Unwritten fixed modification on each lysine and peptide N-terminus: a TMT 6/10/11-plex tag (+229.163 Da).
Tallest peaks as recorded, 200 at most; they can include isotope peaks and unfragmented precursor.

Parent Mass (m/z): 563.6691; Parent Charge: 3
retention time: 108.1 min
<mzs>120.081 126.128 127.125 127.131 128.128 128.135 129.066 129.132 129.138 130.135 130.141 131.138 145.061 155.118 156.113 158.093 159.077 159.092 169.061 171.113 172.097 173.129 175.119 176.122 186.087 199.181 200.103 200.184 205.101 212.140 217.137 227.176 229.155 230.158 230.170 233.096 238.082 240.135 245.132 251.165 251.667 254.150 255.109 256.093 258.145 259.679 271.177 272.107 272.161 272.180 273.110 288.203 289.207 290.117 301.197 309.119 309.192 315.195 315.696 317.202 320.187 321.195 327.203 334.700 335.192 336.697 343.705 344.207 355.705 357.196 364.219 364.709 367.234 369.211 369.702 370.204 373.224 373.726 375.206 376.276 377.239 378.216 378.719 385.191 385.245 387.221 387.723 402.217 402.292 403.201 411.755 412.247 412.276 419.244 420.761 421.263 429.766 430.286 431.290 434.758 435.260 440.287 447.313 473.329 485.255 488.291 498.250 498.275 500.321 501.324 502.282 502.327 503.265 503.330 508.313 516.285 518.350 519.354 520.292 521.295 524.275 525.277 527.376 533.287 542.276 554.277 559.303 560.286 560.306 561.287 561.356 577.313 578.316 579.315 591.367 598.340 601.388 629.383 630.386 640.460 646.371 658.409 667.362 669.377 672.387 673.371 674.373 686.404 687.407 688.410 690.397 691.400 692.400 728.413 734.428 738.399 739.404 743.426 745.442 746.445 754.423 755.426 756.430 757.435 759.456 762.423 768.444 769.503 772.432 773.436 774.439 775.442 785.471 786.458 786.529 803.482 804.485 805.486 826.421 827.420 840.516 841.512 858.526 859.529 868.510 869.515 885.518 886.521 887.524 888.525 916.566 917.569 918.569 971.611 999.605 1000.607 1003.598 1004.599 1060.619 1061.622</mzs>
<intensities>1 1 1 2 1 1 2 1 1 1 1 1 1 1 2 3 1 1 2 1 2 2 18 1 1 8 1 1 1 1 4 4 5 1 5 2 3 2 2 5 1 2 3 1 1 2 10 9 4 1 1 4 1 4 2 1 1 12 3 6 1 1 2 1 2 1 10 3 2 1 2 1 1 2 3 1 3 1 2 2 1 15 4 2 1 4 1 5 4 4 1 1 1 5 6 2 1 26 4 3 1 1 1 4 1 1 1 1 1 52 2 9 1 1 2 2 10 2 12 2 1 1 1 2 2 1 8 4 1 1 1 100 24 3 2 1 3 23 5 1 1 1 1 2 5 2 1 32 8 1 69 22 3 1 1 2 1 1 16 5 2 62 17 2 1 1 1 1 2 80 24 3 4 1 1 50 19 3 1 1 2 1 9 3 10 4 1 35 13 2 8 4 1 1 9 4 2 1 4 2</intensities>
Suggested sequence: SLAQGSILLGTMIR
Confidence: 0.99
Modifications: only the fixed ones
Error: -0.2 ppm
Matched intensity: 83%
Bond coverage: 13 of 13
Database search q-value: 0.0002
Observed mass: 1687.985 Da
Identified fragments:
577.313	y5
773.436	b6
690.397	y6
755.426	b6-H2O
501.324	b3
803.482	y7
886.521	b7
686.404	b5
430.286	b2
578.316	y5 13C
774.439	b6 13C
629.383	b4
691.400	y6 13C
804.485	y7 13C
175.119	y1
756.430	b6-H2O 13C
745.442	a6
887.524	b7 13C
520.292	y4
271.177	y2-NH3
868.510	b7-H2O
858.526	a7
502.327	b3 13C
999.605	b8
272.107	internal-GTM-H2O
559.303	y5-H2O
916.566	y8
687.407	b5 13C
199.181	internal-IL-CO
317.202	b1
672.387	y6-H2O
402.217	y3-NH3
630.386	b4 13C
419.244	y3
746.445	a6 13C
230.170	whole tag
288.203	y2
1060.619	y10
272.161	internal-LGT
869.515	b7-H2O 13C
431.290	b2 13C
403.201	internal-LGTM
290.117	internal-GTM
227.176	internal-IL
402.292	a2
473.329	a3
1000.607	b8 13C
217.137	internal-MI-CO
785.471	y7-H2O
560.286	y5-NH3
917.569	y8 13C
601.388	a4
859.529	a7 13C
692.400	y6 13C2
805.486	y7 13C2
775.442	b6 13C2
158.093	y1-NH3
579.315	y5 13C2
521.295	y4 13C
1061.622	y10 13C
245.132	internal-MI
254.150	internal-LGT-H2O
1003.598	y9
673.371	y6-NH3
757.435	b6-H2O 13C2
502.282	y4-H2O
888.525	b7 13C2
233.096	internal-TM
127.131	reporter ion
240.135	internal-GSI-H2O
669.377	b5-NH3
128.135	reporter ion
200.103	internal-AQ
131.138	reporter ion
560.306	y5-H2O 13C
128.128	reporter ion
130.141	reporter ion
130.135	reporter ion
129.132	reporter ion
412.276	b2-H2O
658.409	a5
129.138	reporter ion
127.125	reporter ion
289.207	y2 13C
786.458	y7-NH3
126.128	reporter ion
1004.599	y9 13C
385.245	internal-LLGT
503.265	y4-NH3
272.180	y2-NH3 13C
186.087	internal-QG
205.101	internal-TM-CO
336.697	y6-H2O++
674.373	y6-NH3 13C
688.410	b5 13C2
176.122	y1 13C
258.145	internal-GSI
561.287	y5-NH3 13C
171.113	internal-LG
200.184	internal-IL-CO 13C
503.330	b3 13C2
273.110	internal-GTM-H2O 13C
971.611	a8
145.061	internal-GS
159.077	internal-GT
918.569	y8 13C2

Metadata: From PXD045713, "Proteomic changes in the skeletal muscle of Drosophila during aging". Sample origin: Drosophila melanogaster. Sample details: run type: fraction series; strain: w1118; material: thorax (skeletal muscle), male; mixed conditions: age 1 week and 8 weeks; fraction: 15. Digestion protease: trypsin. Tandem mass spectra were obtained on Orbitrap Fusion by means of HCD fragmentation.